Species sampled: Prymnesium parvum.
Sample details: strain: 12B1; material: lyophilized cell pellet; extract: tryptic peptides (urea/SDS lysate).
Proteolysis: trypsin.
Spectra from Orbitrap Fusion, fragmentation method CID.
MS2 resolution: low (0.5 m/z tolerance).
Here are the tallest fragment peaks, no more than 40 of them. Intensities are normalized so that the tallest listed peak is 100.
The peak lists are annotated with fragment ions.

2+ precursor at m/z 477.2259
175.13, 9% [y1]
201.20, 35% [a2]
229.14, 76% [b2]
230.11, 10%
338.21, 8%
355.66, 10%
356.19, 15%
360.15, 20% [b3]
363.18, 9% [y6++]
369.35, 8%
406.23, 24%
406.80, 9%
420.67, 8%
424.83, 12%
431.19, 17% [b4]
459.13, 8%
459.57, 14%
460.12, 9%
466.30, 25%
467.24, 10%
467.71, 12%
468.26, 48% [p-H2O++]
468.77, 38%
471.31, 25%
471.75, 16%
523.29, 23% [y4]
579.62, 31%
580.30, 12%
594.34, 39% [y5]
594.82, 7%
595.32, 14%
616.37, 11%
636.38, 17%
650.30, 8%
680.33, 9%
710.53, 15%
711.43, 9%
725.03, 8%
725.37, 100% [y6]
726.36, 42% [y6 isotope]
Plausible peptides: {"VEMAFNSR": "confident, 99%"}
Mods: none
Precursor mass error: -6.7 ppm
Backbone bonds with an ion: 4 of 7
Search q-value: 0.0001
Protein: Peptidase M3A/M3B catalytic domain-containing protein (AB1Y20_023478, A0AB34JGU1)
Stretches of unproven order: V1-E2, F5-S7